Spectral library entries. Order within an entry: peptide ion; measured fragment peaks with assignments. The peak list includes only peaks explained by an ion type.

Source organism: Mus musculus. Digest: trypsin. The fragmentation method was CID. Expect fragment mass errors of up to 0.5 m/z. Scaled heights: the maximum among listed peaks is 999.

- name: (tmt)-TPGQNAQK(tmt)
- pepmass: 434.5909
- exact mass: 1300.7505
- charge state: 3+
#Product m/z | Abundance | Annotation
252.7 | 95 | y2++
288.3 | 112 | y3++
307.3 | 42 | b4++
331.3 | 71 | b1
345.2 | 84 | y4++
364.2 | 245 | b5++
376.3 | 304 | y1
377.2 | 40 | y1 M+1
399.8 | 999 | b6++
428.9 | 466 | prec-H2O+++
455.2 | 100 | b7-H2O++ or b7-NH3++
463.8 | 127 | b7++
504.2 | 426 | y2
505.2 | 69 | y2 M+1
575.2 | 42 | y3
613.3 | 94 | b4
727.2 | 66 | b5
798.3 | 34 | b6
END
Confidence: 99%

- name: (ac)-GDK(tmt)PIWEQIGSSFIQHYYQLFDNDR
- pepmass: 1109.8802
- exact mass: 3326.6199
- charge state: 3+
#Product m/z | Abundance | Annotation
404.0 | 431 | y3
572.2 | 340 | b3
666.1 | 272 | y5
669.8 | 601 | b9++
685.9 | 321 | y10++
779.2 | 263 | y6
782.3 | 593 | b5
890.3 | 211 | y7-NH3
907.3 | 374 | y7
967.1 | 196 | y15++
968.6 | 377 | b6
995.7 | 190 | y16++
1048.1 | 385 | b16++
1070.4 | 999 | y8
1071.3 | 637 | y8 M+1
1079.4 | 303 | b7-H2O
1080.2 | 224 | b7-H2O M+1
1097.5 | 574 | b7
1211.2 | 195 | b18++
1225.6 | 285 | b8
1226.5 | 206 | b8 M+1
1233.3 | 535 | y9
1338.6 | 212 | b9
1370.6 | 402 | y10
1371.5 | 306 | y10 M+1
1377.5 | 324 | b10-H2O
1462.9 | 790 | b22++
1482.5 | 211 | b11
1569.7 | 323 | b12
1829.7 | 180 | b14
1830.9 | 209 | b14 M+1
END
Confidence: 99%

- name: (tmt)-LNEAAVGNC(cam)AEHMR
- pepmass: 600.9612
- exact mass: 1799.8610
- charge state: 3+
#Product m/z | Abundance | Annotation
175.0 | 24 | y1
306.2 | 120 | y2
329.2 | 103 | b4++
364.7 | 114 | b5++
414.1 | 83 | b6++
443.0 | 238 | y3 or b7++
457.1 | 49 | b2
459.1 | 130 | y7++
487.7 | 428 | y8++
537.1 | 471 | y9++
572.2 | 258 | y4
573.2 | 98 | y4 M+1
579.7 | 448 | b9++
586.3 | 673 | b3
595.0 | 999 | prec-H2O+++
643.2 | 251 | y5
644.1 | 56 | y5 M+1
657.2 | 332 | b4
658.3 | 36 | b4 M+1
728.2 | 910 | b5
748.1 | 228 | b12++
803.0 | 128 | y6
803.9 | 48 | y6 M+1
814.0 | 85 | b13++
827.1 | 309 | b6
828.2 | 57 | b6 M+1
884.2 | 100 | b7
917.3 | 129 | y7
974.3 | 594 | y8
END
Confidence: 99%